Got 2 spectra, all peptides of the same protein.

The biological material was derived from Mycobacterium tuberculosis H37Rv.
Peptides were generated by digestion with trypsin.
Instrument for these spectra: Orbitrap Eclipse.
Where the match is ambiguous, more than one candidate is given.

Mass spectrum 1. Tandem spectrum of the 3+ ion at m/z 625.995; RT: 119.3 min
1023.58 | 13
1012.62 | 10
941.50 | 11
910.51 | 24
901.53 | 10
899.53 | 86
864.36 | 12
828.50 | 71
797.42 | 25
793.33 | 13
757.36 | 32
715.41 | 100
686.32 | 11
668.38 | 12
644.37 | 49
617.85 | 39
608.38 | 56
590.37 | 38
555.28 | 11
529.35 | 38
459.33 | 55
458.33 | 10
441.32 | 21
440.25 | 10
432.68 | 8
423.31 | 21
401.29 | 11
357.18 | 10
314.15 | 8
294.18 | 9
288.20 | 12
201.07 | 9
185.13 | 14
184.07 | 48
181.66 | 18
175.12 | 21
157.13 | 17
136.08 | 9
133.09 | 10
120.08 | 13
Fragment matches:
y1: 175.12
y2: 288.20
y3: 401.29
y4: 529.35
y5: 644.37
y6: 715.41
y7: 828.50
y8: 899.53
y9: 1012.62
b7: 793.33
b8: 864.36
int(AI-CO): 157.13
int(AI): 185.13
int(DQL): 357.18
Rank 1: M(+15.99)C(+57.02)LSGIDAIALADQLIR
Reliability: near certain, 99%
Other possibilities: n/a

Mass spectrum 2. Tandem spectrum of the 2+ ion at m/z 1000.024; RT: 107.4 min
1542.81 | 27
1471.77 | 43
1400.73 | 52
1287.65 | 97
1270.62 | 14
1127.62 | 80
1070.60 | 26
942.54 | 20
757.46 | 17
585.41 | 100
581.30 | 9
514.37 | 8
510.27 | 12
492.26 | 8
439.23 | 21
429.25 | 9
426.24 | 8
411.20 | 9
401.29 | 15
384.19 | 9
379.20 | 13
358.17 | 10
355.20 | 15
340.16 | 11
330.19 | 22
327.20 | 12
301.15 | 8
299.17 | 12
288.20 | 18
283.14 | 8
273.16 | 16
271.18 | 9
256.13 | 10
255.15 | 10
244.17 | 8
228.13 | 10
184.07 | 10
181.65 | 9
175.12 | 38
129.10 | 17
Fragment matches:
y1: 175.12
y2: 288.20
y3: 401.29
y4: 514.37
y5: 585.41
y7: 757.46
y9: 942.54
y11: 1070.60
y12: 1127.62
y13: 1287.65
y14: 1400.73
y15: 1471.77
y16: 1542.81
b4: 301.15
b5: 358.17
y2-NH3: 271.18
y13-NH3: 1270.62
b3-H2O: 184.07
b4-H2O: 283.14
b5-H2O: 340.16
b6-H2O: 439.23
b7-H2O: 510.27
b8-H2O: 581.30
a4: 273.16
int(GVA): 228.13
int(GVAA): 299.17
int(VGVA): 327.20
Rank 1: GSGVGVAALC(+57.02)GAGGQGDALILR
Reliability: near certain, 99%
Other possibilities: n/a

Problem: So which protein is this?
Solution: Probable acetyl-CoA acetyltransferase (fadA4, P9WG69).

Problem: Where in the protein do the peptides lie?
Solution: MCLSGIDAIALADQLIR (87-103), GSGVGVAALCGAGGQGDALILR (370-391).

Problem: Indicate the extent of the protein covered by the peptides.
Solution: The sequence coverage is 39 of 393 residues, equal to 10%.